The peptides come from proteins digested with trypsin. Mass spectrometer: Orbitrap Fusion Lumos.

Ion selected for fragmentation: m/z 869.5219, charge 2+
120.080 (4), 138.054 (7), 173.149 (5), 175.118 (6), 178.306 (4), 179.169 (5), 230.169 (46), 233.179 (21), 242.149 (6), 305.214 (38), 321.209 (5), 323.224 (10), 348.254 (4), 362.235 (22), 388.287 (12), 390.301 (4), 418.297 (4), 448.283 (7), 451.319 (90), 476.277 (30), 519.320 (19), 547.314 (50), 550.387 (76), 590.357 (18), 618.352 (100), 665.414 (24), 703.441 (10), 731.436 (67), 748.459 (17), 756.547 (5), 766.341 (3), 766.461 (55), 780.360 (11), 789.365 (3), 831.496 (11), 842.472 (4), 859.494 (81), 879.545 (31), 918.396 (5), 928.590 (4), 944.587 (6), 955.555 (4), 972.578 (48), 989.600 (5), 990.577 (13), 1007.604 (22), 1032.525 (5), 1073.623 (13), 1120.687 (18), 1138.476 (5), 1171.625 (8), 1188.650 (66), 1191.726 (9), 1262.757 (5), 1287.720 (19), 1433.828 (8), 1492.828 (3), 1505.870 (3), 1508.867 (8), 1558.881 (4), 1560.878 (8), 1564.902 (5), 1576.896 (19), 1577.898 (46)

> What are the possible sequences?
* (+304.21)-GNAALQITDVK(+304.21), probability 99%

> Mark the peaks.
242.149: int LQ
305.214: cleaved tag
362.235: b1
448.283: a2
451.319: y1
476.277: b2
519.320: a3
547.314: b3
550.387: y2
590.357: a4
618.352: b4
665.414: y3
703.441: a5
731.436: b5
766.461: y4
831.496: a6
842.472: b6-NH3
859.494: b6
879.545: y5
944.587: a7
955.555: b7-NH3
972.578: b7
989.600: y6-H2O
990.577: y6-NH3
1007.604: y6
1073.623: b8
1120.687: y7
1171.625: b9-NH3
1188.650: b9
1191.726: y8
1262.757: y9
1287.720: b10

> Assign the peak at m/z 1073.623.
The peak at m/z 1073.623 is b8: the first 8 residues (GNAALQIT), charge 1+.

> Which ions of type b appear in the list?
b1, b2, b3, b4, b5, b6, b7, b8, b9 and b10.

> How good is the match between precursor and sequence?
Calculated m/z 869.5214 implies an error of +0.6 ppm.